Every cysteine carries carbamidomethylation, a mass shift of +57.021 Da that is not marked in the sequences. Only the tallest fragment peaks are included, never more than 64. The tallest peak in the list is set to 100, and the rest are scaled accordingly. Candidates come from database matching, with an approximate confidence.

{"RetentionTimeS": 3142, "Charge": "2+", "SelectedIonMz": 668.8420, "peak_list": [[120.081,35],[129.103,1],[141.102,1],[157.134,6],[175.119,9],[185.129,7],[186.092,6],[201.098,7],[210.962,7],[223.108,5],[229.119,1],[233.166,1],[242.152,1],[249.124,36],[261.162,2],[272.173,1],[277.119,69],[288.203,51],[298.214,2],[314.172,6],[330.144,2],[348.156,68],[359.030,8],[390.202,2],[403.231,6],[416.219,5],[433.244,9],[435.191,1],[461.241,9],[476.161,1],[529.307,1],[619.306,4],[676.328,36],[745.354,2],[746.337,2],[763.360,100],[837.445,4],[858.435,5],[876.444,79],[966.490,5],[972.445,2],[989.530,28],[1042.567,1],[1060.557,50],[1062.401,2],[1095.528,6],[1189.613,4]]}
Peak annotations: y1 = 175.12, y2 = 288.20, y3 = 403.23, y5 = 619.31, y6 = 676.33, y7 = 763.36, y8 = 876.44, y9 = 989.53, y10 = 1060.56, y11 = 1189.61, b2 = 277.12, b3 = 348.16, b4 = 461.24, y7-H2O = 745.35, y7-NH3 = 746.34, y8-H2O = 858.44, b3-H2O = 330.14, a2 = 249.12, a4 = 433.24, internal AL-CO = 157.13, internal AL = 185.13, internal DL = 229.12, internal ALL = 298.21, internal EAL = 314.17, Imm-F = 120.08
Candidate: FEALLSGSEDLR
Estimated probability: 99%
Chemical formula: C58H93N15O21 | Monoisotopic mass: 1335.6670 Da | Explained intensity: 90% | Backbone bonds with an ion: 10 of 11 | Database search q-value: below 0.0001 | From protein: ATP synthase subunit delta (atpH, Q57B85) | Residues: 39-50 | Taxon: Brucella abortus | Residues whose order the peaks leave open: S8-E9

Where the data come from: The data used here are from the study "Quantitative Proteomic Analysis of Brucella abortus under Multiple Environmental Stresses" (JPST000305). Sample: Brucella abortus. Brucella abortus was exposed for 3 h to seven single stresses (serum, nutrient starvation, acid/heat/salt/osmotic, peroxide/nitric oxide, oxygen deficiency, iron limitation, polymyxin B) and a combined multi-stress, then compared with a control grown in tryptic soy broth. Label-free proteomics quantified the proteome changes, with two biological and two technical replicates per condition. The sample: strain: 104-M; material: cells. Proteins were subjected to digestion with trypsin. Tandem mass spectra were obtained on Q Exactive.